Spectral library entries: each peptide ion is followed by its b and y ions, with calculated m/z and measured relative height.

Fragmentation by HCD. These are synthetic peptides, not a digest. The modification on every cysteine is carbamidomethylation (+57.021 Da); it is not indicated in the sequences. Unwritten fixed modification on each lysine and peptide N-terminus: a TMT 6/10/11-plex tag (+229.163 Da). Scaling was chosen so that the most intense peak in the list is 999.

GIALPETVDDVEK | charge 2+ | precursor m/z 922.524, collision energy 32
287.192 110 b1+
376.276 270 y1+
400.276 280 b2+
471.313 709 b3+
505.318 130 y2+
584.397 999 b4+
604.387 330 y3+
630.830 40 y9++
681.450 10 b5+
719.414 240 y4+
810.492 80 b6+
834.441 110 y5+
911.540 50 b7+
933.509 60 y6+
1010.608 40 b8+
1034.557 100 y7+
1125.635 110 b9+
1163.599 40 y8+
1240.662 140 b10+
1260.652 859 y9+
1339.731 40 b11+
1373.736 100 y10+
1444.773 120 y11+
1468.773 60 b12+
1557.857 20 y12+

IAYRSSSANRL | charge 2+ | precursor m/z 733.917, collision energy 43
132.102 30 y1+
288.203 170 y2+
343.254 999 b1+
402.246 160 y3+
410.748 40 b5++
414.291 839 b2+
445.744 40 y8++
454.264 20 b6++
473.283 60 y4+
497.780 60 b7++
527.275 30 y9++
533.298 50 b8++
560.315 90 y5+
562.794 60 y10++
577.355 390 b3+
590.320 280 b9++
647.347 889 y6+
668.370 589 b10++
733.456 120 b4+
890.480 170 y8+
1124.581 40 y10+
1179.632 450 b9+

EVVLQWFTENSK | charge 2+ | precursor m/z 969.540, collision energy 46
359.213 999 b1+
376.276 100 y1+
458.281 689 b2+
463.308 100 y2+
557.350 470 b3+
577.351 70 y3+
670.434 160 b4+
706.393 30 y4+
798.492 70 b5+
807.441 30 y5+
954.509 20 y6+

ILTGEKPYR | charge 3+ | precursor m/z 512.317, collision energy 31
175.119 370 y1+
343.254 170 b1+
396.750 549 y4++
435.235 140 y3+
456.338 100 b2+
461.271 10 y5++
489.782 60 y6++
540.306 100 y7++
550.858 999 b6++
557.386 50 b3+
596.848 370 y8++
599.384 40 b7++
614.407 60 b4+
680.916 509 b8++
743.450 240 b5+
792.493 20 y4+
978.557 20 y6+
1079.605 30 y7+
1192.689 20 y8+

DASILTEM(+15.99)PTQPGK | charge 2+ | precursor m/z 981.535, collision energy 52
345.197 769 b1+
376.276 160 y1+
416.234 509 b2+
433.297 90 y2+
502.276 40 y7++
503.266 999 b3+
530.350 290 y3+
616.350 300 b4+
729.434 110 b5+
830.482 30 b6+
959.525 10 b7+

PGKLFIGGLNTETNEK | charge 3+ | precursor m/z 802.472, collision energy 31
371.255 118 b3++
376.276 999 y1+
427.797 302 b4++
501.331 828 b5++
505.318 263 y2+
557.873 697 b6++
586.384 355 b7++
614.895 710 b8++
619.361 342 y3+
671.437 579 b9++
720.409 644 y4+
728.458 736 b10++
741.502 79 b3+
778.982 315 b11++
843.503 368 b12++
849.452 289 y5+
894.027 79 b13++
950.499 263 y6+
951.048 105 b14++
1001.655 118 b5+
1015.570 145 b15++
1064.542 210 y7+
1114.739 66 b6+
1234.648 92 y9+
1291.669 197 y10+

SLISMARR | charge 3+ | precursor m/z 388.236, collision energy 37
175.119 999 y1+
201.632 40 y3++
267.152 40 y4++
310.668 80 y5++
317.202 669 b1+
331.220 180 y2+
423.753 110 y7++
430.286 939 b2+
494.794 50 b7++
533.298 60 y4+
543.370 220 b3+
620.330 190 y5+
630.402 160 b4+
733.414 50 y6+
761.443 40 b5+
832.480 20 b6+
846.498 20 y7+

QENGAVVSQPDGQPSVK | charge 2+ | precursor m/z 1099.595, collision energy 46
358.229 629 b1+
376.276 629 y1+
475.344 180 y2+
487.271 410 b2+
562.376 120 y3+
601.314 330 b3+
658.336 639 b4+
659.429 470 y4+
729.373 999 b5+
828.441 430 b6+
844.509 90 y6+
927.510 150 b7+
1014.542 50 b8+
1056.589 40 y8+

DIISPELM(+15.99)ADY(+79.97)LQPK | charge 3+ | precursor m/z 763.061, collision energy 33
345.197 30 b1+
376.276 310 y1+
458.281 40 b2+
473.328 999 y2+
571.365 160 b3+
601.387 120 y3+
658.397 230 b4+
714.471 90 y4+
884.493 250 b6+
957.501 40 y5+
997.577 130 b7+
1072.528 50 y6+
1143.565 50 y7+
1144.612 130 b8+
1215.649 40 b9+